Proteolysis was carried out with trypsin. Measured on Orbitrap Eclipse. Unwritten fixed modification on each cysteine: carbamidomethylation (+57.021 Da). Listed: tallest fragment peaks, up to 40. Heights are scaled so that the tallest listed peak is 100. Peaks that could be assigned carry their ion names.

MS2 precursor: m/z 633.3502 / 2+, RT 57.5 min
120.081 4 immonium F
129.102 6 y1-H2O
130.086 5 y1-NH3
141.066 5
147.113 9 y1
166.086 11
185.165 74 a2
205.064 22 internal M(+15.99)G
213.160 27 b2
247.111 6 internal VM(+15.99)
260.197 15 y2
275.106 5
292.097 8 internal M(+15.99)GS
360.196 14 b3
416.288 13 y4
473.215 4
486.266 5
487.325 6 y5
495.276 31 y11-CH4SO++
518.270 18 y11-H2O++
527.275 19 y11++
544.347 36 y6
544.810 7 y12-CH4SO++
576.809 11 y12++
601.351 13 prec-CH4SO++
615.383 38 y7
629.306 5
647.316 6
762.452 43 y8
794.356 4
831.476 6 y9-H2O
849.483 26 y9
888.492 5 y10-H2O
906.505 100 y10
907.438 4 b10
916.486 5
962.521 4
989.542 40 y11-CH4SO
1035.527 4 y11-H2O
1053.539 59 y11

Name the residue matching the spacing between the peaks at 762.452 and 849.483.
The residue mass of serine (S) is 87.032, which matches the gap of 87.031.

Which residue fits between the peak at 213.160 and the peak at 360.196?
Spacing 147.036 -> methionine (M) with oxidation, residue mass 147.035.

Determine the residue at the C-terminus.
It is lysine (K).

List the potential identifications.
* LVM(+15.99)GSFAGAGVIK: 99%

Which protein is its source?
Uncharacterized protein (KIW84_058334, A0A9D4X3P4, Pisum sativum), residues 79 to 91.

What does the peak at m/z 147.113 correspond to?
m/z 147.113 is identified as y1, representing the last residue (K), charge 1+.